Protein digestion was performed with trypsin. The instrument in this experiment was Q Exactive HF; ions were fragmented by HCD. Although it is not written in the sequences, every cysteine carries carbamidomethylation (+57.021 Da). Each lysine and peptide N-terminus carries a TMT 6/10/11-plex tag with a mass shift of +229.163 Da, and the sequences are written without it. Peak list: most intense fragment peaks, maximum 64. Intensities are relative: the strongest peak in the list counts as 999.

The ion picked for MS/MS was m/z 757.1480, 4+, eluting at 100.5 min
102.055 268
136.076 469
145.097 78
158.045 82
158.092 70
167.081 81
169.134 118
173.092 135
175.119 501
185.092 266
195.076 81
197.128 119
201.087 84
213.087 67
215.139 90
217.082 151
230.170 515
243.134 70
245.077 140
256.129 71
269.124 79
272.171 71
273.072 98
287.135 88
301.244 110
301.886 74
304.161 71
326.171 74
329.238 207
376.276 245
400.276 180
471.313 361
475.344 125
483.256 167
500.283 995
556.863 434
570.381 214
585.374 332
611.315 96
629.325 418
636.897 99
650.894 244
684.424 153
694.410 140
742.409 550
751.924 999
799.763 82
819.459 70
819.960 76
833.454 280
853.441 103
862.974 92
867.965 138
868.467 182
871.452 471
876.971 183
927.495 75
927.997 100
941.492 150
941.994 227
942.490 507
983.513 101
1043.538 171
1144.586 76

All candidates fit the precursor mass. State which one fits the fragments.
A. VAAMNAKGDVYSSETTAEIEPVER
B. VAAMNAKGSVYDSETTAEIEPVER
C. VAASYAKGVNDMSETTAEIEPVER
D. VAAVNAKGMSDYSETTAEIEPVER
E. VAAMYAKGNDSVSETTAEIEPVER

D = VAAVNAKGMSDYSETTAEIEPVER.

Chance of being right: 0.99
Fragment annotation: 102.06: imm(E) | 136.08: imm(Y) | 145.10: internal TA-CO | 158.09: y1-NH3 | 169.13: internal PV-CO | 173.09: internal TA | 175.12: y1 | 197.13: internal PV | 201.09: internal AE | 215.14: internal EI-CO | 217.08: internal SE | 230.17: whole tag | 243.13: internal EI | 287.14: y2-NH3 | 301.24: a1 | 304.16: y2 | 326.17: internal EPV | 329.24: b1 | 400.28: b2 | 471.31: b3 | 483.26: y4-NH3 | 500.28: y4 | 556.86: b7++ | 570.38: b4 | 585.37: b8++ | 611.32: y5-H2O | 629.33: y5 | 650.89: b9++ | 684.42: b5 | 694.41: b10++ | 742.41: y6 | 751.92: b11++ | 833.45: b12++ | 853.44: y7-H2O | 867.97: b13-H2O++ | 868.47: b13-H2O++ iso1 | 871.45: y7 | 876.97: b13++ | 941.49: b14++ | 941.99: b14++ iso1 | 942.49: y8 | 1043.54: y9 | 1144.59: y10